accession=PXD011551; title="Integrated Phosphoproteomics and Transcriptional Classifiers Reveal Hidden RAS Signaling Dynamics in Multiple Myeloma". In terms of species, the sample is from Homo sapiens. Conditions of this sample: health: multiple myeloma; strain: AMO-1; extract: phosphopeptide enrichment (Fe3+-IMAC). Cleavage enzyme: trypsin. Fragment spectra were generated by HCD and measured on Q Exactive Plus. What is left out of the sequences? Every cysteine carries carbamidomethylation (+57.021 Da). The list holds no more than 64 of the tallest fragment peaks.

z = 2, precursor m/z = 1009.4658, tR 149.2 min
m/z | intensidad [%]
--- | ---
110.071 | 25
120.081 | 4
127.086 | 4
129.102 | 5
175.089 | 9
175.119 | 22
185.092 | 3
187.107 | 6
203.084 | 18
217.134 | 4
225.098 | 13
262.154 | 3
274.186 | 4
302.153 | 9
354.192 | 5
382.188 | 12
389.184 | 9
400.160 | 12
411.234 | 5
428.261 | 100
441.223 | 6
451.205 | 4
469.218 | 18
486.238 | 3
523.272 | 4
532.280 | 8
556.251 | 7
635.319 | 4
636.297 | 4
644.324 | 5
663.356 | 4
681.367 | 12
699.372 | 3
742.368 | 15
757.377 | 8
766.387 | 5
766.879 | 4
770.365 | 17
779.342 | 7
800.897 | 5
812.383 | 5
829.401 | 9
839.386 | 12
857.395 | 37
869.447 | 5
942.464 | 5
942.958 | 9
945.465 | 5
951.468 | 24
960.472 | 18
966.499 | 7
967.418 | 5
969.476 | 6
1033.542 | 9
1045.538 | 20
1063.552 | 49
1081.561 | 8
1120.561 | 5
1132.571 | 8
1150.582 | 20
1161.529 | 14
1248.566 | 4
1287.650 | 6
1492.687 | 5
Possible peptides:
1. AMVSPFHSPPSTPSS[Phospho]PGVR - highly likely, 90%
Monoisotopic mass: 2016.9129 Da; Error: +2.1 ppm; Intensity explained: 73%; Cleavages seen: 11 of 18; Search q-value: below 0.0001; Protein match: CapZ-interacting protein (RCSD1, Q6JBY9); Residues: 113-131; Species: Homo sapiens; Order not fixed by the main ion series: A1-M2, F6-H7, S11-T12, P13-S15, P16-G17
What each peak is:
| m/z | ion |
|---|---|
| 428.261 | y4 |
| 1063.552 | y11-98 |
| 857.395 | b8 |
| 110.071 | immonium H |
| 175.119 | y1 |
| 1150.582 | y12-98 |
| 203.084 | b2 |
| 960.472 | prec-98(2+) |
| 469.218 | internal SPFH |
| 770.365 | b7 |
| 742.368 | a7 |
| 1161.529 | y11 |
| 225.098 | internal HS |
| 382.188 | internal PFH |
| 681.367 | y7-98 |
| 839.386 | b8-18 |
| 302.153 | b3 |
| 829.401 | a8 |
| 389.184 | b4 |
| 175.089 | a2 |
| 532.280 | y11-98(2+) |
| 779.342 | y7 |
| 966.499 | y10-98 |
| 187.107 | internal VS |
| 1287.650 | y13-98 |
| 766.387 | y15-98(2+) |
| 411.234 | y4-17 |
| 644.324 | y13-98(2+) |
| 1492.687 | b15-98 |
| 967.418 | y9 |
| 869.447 | y9-98 |
| 274.186 | y2 |
| 1248.566 | y12 |
| 120.081 | immonium F |
| 486.238 | b5 |
| 185.092 | internal SP |